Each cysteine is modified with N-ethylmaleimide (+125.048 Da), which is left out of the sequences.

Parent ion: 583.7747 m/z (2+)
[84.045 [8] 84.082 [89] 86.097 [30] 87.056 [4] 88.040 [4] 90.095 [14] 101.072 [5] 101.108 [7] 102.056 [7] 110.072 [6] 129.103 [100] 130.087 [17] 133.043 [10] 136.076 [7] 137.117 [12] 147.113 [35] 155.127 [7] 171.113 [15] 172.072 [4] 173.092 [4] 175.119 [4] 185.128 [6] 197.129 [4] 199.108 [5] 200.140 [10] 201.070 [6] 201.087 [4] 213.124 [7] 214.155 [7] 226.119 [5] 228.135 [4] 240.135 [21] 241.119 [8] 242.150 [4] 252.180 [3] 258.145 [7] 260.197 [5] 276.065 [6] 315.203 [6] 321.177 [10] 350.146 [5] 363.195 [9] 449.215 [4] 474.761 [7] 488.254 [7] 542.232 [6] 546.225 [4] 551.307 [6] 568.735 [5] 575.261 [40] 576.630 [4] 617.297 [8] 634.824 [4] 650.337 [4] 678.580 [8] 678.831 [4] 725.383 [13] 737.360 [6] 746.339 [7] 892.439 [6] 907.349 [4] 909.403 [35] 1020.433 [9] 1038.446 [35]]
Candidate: KEYEECIK (very strong)
Precursor mass error: +2.0 ppm | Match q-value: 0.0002 | Source protein: Stress-induced-phosphoprotein 1 (Stip1, Q9VPN5) | Location: 223-230 | Protein's organism: Drosophila melanogaster | Order not shown by the fragments: none
What each peak is: 84.045 [imm. E-H2O], 84.082 [imm. K-NH3], 86.097 [imm. L/I], 101.108 [a1], 102.056 [imm. E], 129.103 [y1-H2O], 130.087 [y1-NH3], 136.076 [imm. Y], 147.113 [y1], 240.135 [b2-H2O], 241.119 [b2-NH3], 258.145 [b2], 260.197 [y2], 488.254 [y3], 575.261 [precursor-NH3 2+], 617.297 [y4], 746.339 [y5], 907.349 [b6], 909.403 [y6], 1020.433 [b7], 1038.446 [y7]

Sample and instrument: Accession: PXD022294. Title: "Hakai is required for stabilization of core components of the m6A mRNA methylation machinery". Source species: Drosophila melanogaster. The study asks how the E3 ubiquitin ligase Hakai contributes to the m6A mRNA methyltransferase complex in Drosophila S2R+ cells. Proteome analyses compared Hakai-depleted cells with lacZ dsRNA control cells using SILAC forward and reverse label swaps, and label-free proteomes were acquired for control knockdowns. The sample: strain: S2R+; material: cells; silac mix: Hakai knockdown (heavy) vs lacZ control knockdown (light), forward. The sample was digested using trypsin. Fragmentation: HCD; instrument: Q Exactive Plus.